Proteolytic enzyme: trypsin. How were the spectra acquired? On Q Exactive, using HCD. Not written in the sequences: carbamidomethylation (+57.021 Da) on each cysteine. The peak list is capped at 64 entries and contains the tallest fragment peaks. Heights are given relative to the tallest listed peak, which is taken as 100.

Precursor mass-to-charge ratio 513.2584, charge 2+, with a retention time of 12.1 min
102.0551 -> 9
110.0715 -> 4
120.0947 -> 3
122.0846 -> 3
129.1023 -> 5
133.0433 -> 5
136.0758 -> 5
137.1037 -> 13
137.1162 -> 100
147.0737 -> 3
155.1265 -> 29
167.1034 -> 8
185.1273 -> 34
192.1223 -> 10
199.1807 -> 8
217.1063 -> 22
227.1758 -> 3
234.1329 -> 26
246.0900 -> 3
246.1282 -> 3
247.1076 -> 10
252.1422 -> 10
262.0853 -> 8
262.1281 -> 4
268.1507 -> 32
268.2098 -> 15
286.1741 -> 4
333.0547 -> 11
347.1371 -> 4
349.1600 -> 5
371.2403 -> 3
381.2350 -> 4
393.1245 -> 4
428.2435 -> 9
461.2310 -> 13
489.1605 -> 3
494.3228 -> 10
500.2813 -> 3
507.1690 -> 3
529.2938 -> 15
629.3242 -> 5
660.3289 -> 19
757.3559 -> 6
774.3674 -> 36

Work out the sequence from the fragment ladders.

Converting the precursor at m/z 513.2584 (2+) to neutral mass gives 1024.502 Da.

y series, C-terminal end first, starting from the mass of water plus a proton (19.018):
y1 155.1265: +136.1087 = K(+8.01)
y2 268.2098: +113.0833 = L/I
y3 428.2435: +160.0337 = C(+57.02)
y4 529.2938: +101.0503 = T
y5 660.3289: +131.0351 = M
y6 774.3674: +114.0385 = N
Step from the final y ion to the whole peptide (MH+): 251.14 = residues not identified by this step

Partial sequence: [gap 251.14]NMTCLK[+8.0142]. Read L as L or I.

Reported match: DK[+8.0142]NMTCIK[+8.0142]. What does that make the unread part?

DK[+8.0142] accounts for the 251.14 gap (calc. 251.136).
Its calculated mass is 1024.502 Da, and the precursor gives 1024.502.

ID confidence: 99%
Peak labels:
133.0433	Imm-C(cam)
137.1162	y1-H2O
155.1265	y1
234.1329	b2-H2O
252.1422	b2
268.2098	y2
347.1371	int(NMT)
349.1600	b3-NH3
393.1245	int(MTC)
428.2435	y3
507.1690	int(NMTC)
529.2938	y4
660.3289	y5
774.3674	y6